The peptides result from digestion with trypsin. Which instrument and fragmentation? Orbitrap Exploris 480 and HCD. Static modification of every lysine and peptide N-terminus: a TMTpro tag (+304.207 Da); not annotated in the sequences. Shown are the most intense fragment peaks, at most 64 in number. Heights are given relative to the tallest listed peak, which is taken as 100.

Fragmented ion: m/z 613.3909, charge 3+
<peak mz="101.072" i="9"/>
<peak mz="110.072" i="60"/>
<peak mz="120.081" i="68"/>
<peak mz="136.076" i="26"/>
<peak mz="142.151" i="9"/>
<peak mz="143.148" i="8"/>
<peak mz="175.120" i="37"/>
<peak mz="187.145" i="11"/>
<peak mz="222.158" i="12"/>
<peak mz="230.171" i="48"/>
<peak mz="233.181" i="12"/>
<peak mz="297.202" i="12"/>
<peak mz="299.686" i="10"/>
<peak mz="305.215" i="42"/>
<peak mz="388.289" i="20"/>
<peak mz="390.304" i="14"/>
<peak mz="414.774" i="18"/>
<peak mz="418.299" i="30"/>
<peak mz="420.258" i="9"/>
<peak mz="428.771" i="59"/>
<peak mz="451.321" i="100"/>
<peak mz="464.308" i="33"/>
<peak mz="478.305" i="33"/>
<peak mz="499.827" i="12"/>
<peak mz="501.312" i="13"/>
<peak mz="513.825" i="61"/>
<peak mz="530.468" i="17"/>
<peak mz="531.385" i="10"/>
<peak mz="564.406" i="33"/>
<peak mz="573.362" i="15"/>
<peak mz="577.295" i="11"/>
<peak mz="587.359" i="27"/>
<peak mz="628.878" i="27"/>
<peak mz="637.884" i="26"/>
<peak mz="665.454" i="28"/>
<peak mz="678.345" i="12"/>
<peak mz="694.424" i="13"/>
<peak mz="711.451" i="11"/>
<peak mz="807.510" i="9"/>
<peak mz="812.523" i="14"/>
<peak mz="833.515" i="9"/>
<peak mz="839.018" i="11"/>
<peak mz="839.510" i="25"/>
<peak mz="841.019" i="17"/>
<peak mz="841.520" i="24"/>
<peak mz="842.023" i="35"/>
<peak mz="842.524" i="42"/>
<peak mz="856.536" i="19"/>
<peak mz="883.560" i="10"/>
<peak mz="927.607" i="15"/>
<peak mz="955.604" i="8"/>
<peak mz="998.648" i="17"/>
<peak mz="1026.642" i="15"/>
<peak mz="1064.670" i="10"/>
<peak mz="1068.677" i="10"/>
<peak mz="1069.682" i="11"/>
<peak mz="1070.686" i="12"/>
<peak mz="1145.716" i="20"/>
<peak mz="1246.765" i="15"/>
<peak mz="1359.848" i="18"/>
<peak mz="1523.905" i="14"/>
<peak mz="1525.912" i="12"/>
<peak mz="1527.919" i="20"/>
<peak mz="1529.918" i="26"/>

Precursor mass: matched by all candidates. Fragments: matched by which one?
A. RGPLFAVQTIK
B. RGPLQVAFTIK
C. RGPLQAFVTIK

RGPLQVAFTIK, listed as B.

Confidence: very strong, 99%
Annotation: 101.072: imm Q; 120.081: imm F; 299.686: b3-NH3²⁺; 305.215: intact tag; 420.258: b5-NH3²⁺; 428.771: b5²⁺; 451.321: y1; 478.305: b6²⁺; 501.312: b2-NH3; 513.825: b7²⁺; 564.406: y2; 587.359: b8²⁺; 628.878: b9-H2O²⁺; 637.884: b9²⁺; 665.454: y3; 694.424: b10²⁺; 711.451: b4-NH3; 812.523: y4; 839.510: b5-NH3; 856.536: b5; 883.560: y5; 927.607: a6; 955.604: b6; 998.648: a7; 1026.642: b7; 1359.848: y10-H2O